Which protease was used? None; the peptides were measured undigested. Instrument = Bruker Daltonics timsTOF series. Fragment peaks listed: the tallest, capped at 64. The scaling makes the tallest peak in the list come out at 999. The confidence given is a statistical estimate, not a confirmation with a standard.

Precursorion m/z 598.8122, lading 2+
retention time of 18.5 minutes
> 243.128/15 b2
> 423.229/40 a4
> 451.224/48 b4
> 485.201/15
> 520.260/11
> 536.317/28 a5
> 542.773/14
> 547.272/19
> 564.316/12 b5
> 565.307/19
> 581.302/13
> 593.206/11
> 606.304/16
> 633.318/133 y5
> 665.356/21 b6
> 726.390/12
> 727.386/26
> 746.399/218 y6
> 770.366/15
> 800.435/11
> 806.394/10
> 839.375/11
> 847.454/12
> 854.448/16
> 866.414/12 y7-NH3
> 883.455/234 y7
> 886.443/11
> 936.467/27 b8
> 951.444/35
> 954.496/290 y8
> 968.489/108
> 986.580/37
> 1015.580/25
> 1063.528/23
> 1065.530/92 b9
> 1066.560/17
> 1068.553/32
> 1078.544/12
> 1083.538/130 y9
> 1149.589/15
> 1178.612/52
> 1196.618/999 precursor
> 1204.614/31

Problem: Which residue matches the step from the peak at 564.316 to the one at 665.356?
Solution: They sit 101.040 apart, and that matches threonine (T) (residue mass 101.048).

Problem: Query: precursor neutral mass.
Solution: Result 1195.610 Da; calc: (m/z − 1.00728) × 2.

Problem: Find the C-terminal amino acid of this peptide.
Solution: Leucine or isoleucine, written L/I.

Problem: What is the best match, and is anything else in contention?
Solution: LEAHLTRDEL (confidence 99%)

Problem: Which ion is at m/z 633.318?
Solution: The peak at m/z 633.318 is the ion y5, which here means the last 5 residues (TRDEL), charge 1+.